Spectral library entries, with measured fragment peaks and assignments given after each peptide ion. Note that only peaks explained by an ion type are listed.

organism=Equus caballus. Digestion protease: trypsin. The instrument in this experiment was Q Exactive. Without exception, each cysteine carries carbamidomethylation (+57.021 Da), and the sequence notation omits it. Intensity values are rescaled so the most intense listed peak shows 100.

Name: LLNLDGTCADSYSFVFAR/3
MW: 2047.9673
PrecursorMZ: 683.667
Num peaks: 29
120.08 81 F immonium
133.04 28 C(cam) immonium
136.08 100 Y immonium
158.09 10 y1-NH3
175.12 36 y1
199.18 46 a2
200.14 20 int(LN-CO)
207.11 15 int(SF-CO)
219.15 12 int(FV-CO)
223.11 16 int(SY-CO)
227.18 21 b2
228.13 21 int(LN)
229.13 8 y2-NH3
235.11 15 int(SF)
246.16 16 y2
247.14 12 int(FV)
251.10 7 int(SY)
334.18 9 int(SFV)
341.22 24 b3
343.16 7 int(NLD)
347.10 7 int(CAD)
376.20 17 y3-NH3
393.23 35 y3
492.29 31 y4
639.36 27 y5
726.39 65 y6
889.46 17 y7
976.49 15 y8
1091.52 13 y9
Confidence: firm, 99%

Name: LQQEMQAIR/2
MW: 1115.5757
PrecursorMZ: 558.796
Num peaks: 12
101.07 28 Q immonium
175.12 48 y1
225.12 25 b2-NH3
242.15 41 b2
359.24 23 y3
487.30 17 y4
493.25 21 y8-H2O++
502.25 31 y8++
618.34 35 y5
747.38 45 y6
875.44 100 y7
986.47 17 y8-NH3
Confidence: firm, 99%